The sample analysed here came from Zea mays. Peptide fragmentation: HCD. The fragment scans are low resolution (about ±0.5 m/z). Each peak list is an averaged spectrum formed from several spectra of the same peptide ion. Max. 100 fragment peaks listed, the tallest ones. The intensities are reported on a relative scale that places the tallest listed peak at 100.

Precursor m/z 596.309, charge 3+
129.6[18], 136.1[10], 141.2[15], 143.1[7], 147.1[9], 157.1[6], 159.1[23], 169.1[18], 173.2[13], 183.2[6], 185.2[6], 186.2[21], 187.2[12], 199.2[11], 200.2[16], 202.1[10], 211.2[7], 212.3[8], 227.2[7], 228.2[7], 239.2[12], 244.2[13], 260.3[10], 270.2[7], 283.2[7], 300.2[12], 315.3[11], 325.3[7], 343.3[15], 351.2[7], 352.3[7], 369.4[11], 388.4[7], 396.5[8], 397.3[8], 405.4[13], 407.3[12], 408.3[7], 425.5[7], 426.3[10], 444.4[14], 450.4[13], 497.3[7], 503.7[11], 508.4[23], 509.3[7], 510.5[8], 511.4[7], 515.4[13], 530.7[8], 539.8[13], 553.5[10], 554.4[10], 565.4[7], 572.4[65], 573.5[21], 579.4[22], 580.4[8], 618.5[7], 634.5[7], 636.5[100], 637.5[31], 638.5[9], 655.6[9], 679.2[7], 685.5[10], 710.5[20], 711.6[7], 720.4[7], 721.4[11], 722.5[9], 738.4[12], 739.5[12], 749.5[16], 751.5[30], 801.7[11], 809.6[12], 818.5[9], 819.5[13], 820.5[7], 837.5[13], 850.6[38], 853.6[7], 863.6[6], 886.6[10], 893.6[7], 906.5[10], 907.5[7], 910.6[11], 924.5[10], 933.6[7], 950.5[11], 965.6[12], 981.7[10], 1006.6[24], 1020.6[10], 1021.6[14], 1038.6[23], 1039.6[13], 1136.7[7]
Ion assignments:
| m/z | ion |
|---|---|
| 147.1 | y1 +K |
| 260.3 | y2 +L |
| 407.3 | y3 +M(+15.99) |
| 508.4 | y4 +T |
| 579.4 | y5 +A |
| 636.5 | y6 +G |
| 749.5 | y7 +L |
| 863.6 | y8 +N |
| 950.5 | y9 +S |
| 1136.7 | y11 +SV |
| 801.7 | y15²⁺ |
| 186.2 | b2 +AN |
| 300.2 | b3 +N |
| 738.4 | b7 |
| 837.5 | b8 +V |
| 924.5 | b9 +S |
| 1038.6 | b10 +N |
| 618.5 | y6-H2O |
| 933.6 | y9-NH3 |
| 169.1 | b2-NH3 |
| 283.2 | b3-NH3 |
| 497.3 | b5-NH3 |
| 720.4 | b7-H2O |
| 721.4 | b7-NH3 |
| 819.5 | b8-H2O |
| 906.5 | b9-H2O |
| 1020.6 | b10-H2O |
| 509.3 | y4+i |
| 580.4 | y5+i |
| 1039.6 | b10+i |
Likeliest peptide: ANNITHSVSNLGATM(+15.99)LK
Match probability: 99%
Chemical formula: C74H127N23O26S; Calculated monoisotopic mass: 1785.9043 Da; Order taken from the database: A1-N2, I4-H6